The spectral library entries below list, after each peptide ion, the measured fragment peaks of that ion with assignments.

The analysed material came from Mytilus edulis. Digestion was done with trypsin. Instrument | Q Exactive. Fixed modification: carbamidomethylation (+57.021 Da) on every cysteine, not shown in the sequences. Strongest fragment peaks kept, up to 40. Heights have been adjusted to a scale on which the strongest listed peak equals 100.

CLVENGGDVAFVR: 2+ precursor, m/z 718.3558
110.07 11
120.08 19 F immonium
129.10 11
130.09 8
133.04 10 a1
136.08 28
147.11 12
159.09 30
175.12 31 y1
195.08 11
196.06 17
201.12 10
246.13 100 a2
259.07 14
274.12 53 b2
274.19 65 y2
277.08 10
310.18 9
315.14 9
373.19 21 b3
389.21 9
488.28 8
492.29 9 y4
587.35 9
591.36 20 y5
716.39 13
763.41 9 y7
820.43 25 y8
844.45 23
934.47 41 y9
955.48 11
972.51 13
978.47 24
1045.50 9 y10-H2O
1046.49 10 y10-NH3
1063.51 57 y10
1125.54 10
1158.58 17
1162.58 46 y11
1209.58 10
Estimated confidence: 0.99

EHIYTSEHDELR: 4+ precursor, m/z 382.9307
107.05 22
110.07 64 H immonium
119.05 10
120.08 93
129.10 34
130.09 19
136.08 100 Y immonium
147.11 27
158.09 9 y1-NH3
171.08 8 int TS-H2O
175.12 32 y1
176.08 9
187.14 28
189.09 12 int TS
200.14 12
221.10 36
233.16 31
241.09 10
246.18 8
249.10 89 b2-H2O
267.11 45 b2
276.17 11
288.20 37 y2
335.17 52 y5++
340.16 8
362.18 19 b3-H2O
380.19 32 b3
389.25 9
390.23 8
390.68 12 y6-H2O++
417.24 19 y3
443.21 15 y7++
487.25 9
504.28 41
532.27 50 y4
537.26 9
549.28 16
617.36 21
669.33 27 y5
743.44 9
Estimated confidence: 0.99

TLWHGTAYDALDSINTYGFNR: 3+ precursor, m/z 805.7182
169.13 8
173.13 14 int SI-CO
175.12 20 y1
186.12 8
187.14 13 a2
199.07 8
201.12 21 int SI
215.14 15 b2
228.13 11 int IN
230.11 9 int GTA
231.54 7
240.13 14
312.56 7
313.19 7
380.64 9
467.66 9
493.25 37 y4
503.83 9
523.24 36 b9++
538.27 11 b4
696.33 10 b6
757.36 45 y6
767.39 18 b7
808.40 13
853.43 12
854.37 16 y7-NH3
871.40 100 y7
1001.45 13
1045.46 39 b9
1116.51 57 b10
1186.54 17 y10
1413.64 32 b13-H2O
Estimated confidence: 0.99

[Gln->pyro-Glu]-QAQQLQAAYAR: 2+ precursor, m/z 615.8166
86.10 100 L/I immonium
101.07 49 Q immonium
102.06 12
110.07 22
120.08 45
129.07 17
129.10 44
130.09 11
136.08 35 Y immonium
143.12 17
147.11 11
175.12 38 y1
183.08 15 b2
185.16 24
186.12 17
187.14 15
200.10 11 int AQ
215.14 12
233.16 11
240.10 23
246.16 17 y2
257.12 14 int QQ
311.13 70 b3
328.16 22 int AQQ
409.22 22 y3
439.19 35 b4
480.26 27 y4
551.29 60 y5
552.29 17
577.30 14
641.30 13
662.33 15 b6-H2O
679.35 78 y6
724.37 14
751.40 13
788.37 11
792.43 46 y7
852.43 11
903.46 12 y8-NH3
920.50 19 y8
Estimated confidence: 0.99

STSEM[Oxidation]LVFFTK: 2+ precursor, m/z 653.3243
98.06 21
101.07 19
116.07 86
120.08 66 F immonium
129.10 54 y1-H2O
130.09 40 y1-NH3
136.08 31
143.08 46
147.11 55 y1
161.09 60 a2
171.08 61 b2-H2O
185.09 26
185.16 54 int LV-CO
189.09 60 b2
203.10 20
213.16 33 int LV
215.14 18
217.08 19 int SE
230.15 17 y2-H2O
242.15 21
244.16 41
248.16 70 y2
258.11 27 b3-H2O
360.19 17 int M[Oxidation]LV
364.12 27 int SEM[Oxidation]
395.23 48 y3
521.27 18
542.30 100 y4
641.36 45 y5
749.38 22
754.45 49 y6
837.48 30 y7-CH4SO
843.42 32
862.46 35
901.48 28 y7
964.49 22
973.50 18
1053.56 35 y9-CH4SO
1092.55 24
1117.55 17 y9
Estimated confidence: 0.99

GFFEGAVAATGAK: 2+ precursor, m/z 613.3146
86.10 23
87.06 3
101.07 3
102.05 5 E immonium
103.05 3
110.07 5
120.08 100 F immonium
129.10 12 y1-H2O
130.09 7 y1-NH3
132.08 3
136.07 13
147.11 10 y1
159.09 5
170.06 3
175.12 2
177.10 22 a2
199.11 3
201.12 3 y2-NH3
205.10 10 b2
218.15 2 y2
227.10 4
249.12 12 int FE-CO
261.97 4
275.17 7 y3
277.12 9 int FE
299.17 2 int GAVA
307.14 2
334.14 5 int FEG
352.16 3 b3
376.22 11 y4
447.25 8 y5
480.23 2
518.29 14 y6
617.36 10 y7
688.40 3 y8
745.42 30 y9
790.35 4
856.45 4 y10-H2O
874.46 14 y10
1021.53 6 y11
Estimated confidence: 0.99